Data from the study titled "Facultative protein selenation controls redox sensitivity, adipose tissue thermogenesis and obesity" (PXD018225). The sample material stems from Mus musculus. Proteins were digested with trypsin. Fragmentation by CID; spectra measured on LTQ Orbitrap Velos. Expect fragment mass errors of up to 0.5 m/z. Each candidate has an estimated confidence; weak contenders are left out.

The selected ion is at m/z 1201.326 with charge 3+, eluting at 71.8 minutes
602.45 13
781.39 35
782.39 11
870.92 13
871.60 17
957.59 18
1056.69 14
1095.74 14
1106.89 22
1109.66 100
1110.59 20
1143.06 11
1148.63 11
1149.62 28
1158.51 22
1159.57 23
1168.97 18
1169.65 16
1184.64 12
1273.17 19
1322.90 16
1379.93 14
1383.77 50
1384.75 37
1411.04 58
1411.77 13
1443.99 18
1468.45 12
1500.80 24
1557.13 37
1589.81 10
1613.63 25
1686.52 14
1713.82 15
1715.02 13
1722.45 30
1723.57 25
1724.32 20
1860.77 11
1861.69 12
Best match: (tmt)-GHIEDC(nem)GHWTQIEK(tmt)PTEVNQILIK(tmt) with an M+1 precursor, probable
Formula: C153[13C]12H261N38[15N]3O46S | From protein: Bifunctional epoxide hydrolase 2 (Ephx2, P34914) | Position in protein: 516-539 | Protein's organism: Mus musculus | Precursor neutral mass: 3600.956 Da (M+1 peak) | Residues whose order the peaks leave open: G1-H2, I3-E4, C6-W9, T10-E13, T16-E17
Fragment assignments: 602.45 [y(3)], 781.39 [b(5)], 782.39 [b(5) iso1], 957.59 [y(6)], 1056.69 [y(7)], 1106.89 [y(15)++], 1109.66 [b(14)++], 1158.51 [b(15)++], 1273.17 [b(17)++], 1322.90 [b(18)++], 1379.93 [b(19)++], 1383.77 [y(10)], 1384.75 [y(10) iso1], 1411.04 [y(19)++], 1443.99 [b(20)++], 1468.45 [y(20)++], 1557.13 [b(22)++], 1589.81 [y(22)++], 1613.63 [b(23)++], 1713.82 [b(12)-H2O], 1860.77 [b(13)], 1861.69 [b(13) iso1]